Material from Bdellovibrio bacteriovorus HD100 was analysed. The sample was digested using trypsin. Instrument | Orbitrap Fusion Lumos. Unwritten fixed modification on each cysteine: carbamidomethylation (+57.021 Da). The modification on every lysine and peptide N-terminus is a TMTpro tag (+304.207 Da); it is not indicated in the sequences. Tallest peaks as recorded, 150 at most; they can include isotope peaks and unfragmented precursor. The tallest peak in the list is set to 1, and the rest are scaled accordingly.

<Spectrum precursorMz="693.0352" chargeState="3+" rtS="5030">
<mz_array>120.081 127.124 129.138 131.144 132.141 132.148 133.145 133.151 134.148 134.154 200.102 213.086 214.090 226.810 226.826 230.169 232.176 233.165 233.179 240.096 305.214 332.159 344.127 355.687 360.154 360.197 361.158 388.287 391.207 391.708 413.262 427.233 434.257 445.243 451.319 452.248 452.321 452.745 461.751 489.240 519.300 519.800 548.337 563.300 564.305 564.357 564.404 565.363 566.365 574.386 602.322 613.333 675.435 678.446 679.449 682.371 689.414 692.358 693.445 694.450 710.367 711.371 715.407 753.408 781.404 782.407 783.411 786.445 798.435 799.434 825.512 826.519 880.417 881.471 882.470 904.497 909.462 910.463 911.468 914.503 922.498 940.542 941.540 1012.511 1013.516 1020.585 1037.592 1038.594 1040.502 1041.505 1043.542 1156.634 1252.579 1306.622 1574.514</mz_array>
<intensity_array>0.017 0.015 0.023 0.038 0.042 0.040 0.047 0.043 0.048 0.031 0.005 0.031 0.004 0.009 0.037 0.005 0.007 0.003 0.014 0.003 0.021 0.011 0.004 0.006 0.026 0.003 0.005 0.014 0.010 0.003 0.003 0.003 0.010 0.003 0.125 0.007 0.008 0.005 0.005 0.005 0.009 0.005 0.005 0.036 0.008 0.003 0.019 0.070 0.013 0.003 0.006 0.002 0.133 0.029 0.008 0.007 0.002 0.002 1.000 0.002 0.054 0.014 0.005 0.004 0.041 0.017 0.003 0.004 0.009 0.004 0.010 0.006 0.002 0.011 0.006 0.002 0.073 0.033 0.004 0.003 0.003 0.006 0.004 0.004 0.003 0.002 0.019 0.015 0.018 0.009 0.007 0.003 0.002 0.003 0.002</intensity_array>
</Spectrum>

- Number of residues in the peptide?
  Length: 12 residues.

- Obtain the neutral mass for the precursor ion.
  Evaluating 3 × (m/z − 1.00728) gives 2076.084 Da.

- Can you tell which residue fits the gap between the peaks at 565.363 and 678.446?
  The difference is 113.083, which corresponds to leucine or isoleucine (L/I), residue mass 113.084.

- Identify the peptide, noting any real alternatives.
  EEFAQMPDFLNK (99%)

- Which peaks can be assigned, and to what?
  Imm-F = 120.081 | reporter ion = 127.124 | reporter ion = 129.138 | reporter ion = 131.144 | reporter ion = 132.141 | reporter ion = 132.148 | reporter ion = 133.145 | reporter ion = 133.151 | reporter ion = 134.148 | reporter ion = 134.154 | AQ internal = 200.102 | PD internal = 213.086 | PD internal isotope = 214.090 | cleaved tag = 305.214 | MPD internal = 344.127 | PDF internal = 360.154 | PDF internal isotope = 361.158 | y(4)++ = 413.262 | b(1)+ = 434.257 | y(1)+ = 451.319 | y(1)+ isotope = 452.321 | y(6)++ = 519.300 | y(6)++ isotope = 519.800 | y(2)-NH3+ = 548.337 | b(2)+ = 563.300 | b(2)+ isotope = 564.305 | y(2)+ = 565.363 | y(2)+ isotope = 566.365 | y(3)+ = 678.446 | y(3)+ isotope = 679.449 | a(3)+ = 682.371 | b(3)+ = 710.367 | b(3)+ isotope = 711.371 | a(4)+ = 753.408 | b(4)+ = 781.404 | b(4)+ isotope = 782.407 | b(4)+ 2nd isotope = 783.411 | y(4)+ = 825.512 | y(4)+ isotope = 826.519 | a(5)+ = 881.471 | a(5)+ isotope = 882.470 | b(5)+ = 909.462 | b(5)+ isotope = 910.463 | b(5)+ 2nd isotope = 911.468 | y(5)+ = 940.542 | y(5)+ isotope = 941.540 | a(6)+ = 1012.511 | a(6)+ isotope = 1013.516 | y(6)+ = 1037.592 | y(6)+ isotope = 1038.594 | b(6)+ = 1040.502 | b(6)+ isotope = 1041.505 | b(8)+ = 1252.579
Probable co-eluting peptide: M(+15.99)LQQTIEQALLEQGR (3+, m/z 693.38): y(3)+ = 360.197 | y(4)+ = 489.240 | y(5)+ = 602.322 | y(6)+ = 715.407 | y(7)+ = 786.445 | y(8)+ = 914.503 | b(5)+ = 922.498 | y(9)+ = 1043.542 | y(10)+ = 1156.634